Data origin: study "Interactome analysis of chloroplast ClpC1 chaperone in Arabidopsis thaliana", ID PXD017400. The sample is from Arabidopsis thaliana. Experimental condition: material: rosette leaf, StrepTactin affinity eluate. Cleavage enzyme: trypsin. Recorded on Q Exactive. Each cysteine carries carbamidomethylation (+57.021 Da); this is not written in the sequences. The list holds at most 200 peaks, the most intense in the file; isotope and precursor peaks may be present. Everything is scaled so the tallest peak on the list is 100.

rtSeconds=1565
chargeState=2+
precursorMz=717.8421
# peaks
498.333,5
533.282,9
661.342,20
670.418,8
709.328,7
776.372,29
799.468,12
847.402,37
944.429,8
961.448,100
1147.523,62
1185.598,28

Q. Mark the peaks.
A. y4 533.282 | y5 +Q 661.342 | y6 +D 776.372 | y7 +A 847.402 | y8 +N 961.448 | y9 +W 1147.523 | y8-NH3 944.429 | precursor-NH3^2 709.328

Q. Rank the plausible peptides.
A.
  SSLWNADQWATR [99%]

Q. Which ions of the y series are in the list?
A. y4, y5, y6, y7, y8 and y9.

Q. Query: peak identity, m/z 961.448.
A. What appears at m/z 961.448 is y8, namely the last 8 residues (NADQWATR), charge 1+.